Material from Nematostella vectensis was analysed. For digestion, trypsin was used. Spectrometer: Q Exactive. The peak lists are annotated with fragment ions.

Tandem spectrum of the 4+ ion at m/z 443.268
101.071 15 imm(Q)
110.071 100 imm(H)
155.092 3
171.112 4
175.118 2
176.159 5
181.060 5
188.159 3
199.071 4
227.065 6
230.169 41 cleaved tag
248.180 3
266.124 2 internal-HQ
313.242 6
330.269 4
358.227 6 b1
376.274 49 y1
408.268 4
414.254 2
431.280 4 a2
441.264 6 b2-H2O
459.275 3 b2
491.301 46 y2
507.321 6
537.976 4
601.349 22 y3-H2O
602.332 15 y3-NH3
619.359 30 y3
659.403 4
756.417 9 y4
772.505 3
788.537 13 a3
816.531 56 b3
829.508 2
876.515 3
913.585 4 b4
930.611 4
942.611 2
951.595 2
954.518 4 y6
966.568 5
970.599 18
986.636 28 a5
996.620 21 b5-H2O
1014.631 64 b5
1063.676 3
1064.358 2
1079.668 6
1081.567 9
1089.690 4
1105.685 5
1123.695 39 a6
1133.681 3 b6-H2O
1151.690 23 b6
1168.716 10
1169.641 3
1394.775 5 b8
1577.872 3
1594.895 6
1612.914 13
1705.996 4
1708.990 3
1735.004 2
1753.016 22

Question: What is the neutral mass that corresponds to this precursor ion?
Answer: Subtract 1.00728 from the m/z and multiply the result by 4: 1769.043 Da.

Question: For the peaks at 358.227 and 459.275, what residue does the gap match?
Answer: The distance between the peaks is 101.048, which fits the residue mass of threonine (T), 101.048.

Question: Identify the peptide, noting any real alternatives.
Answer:
  [TMT6plex]-QTK[TMT6plex]PTHQDK[TMT6plex] (firm, 99%)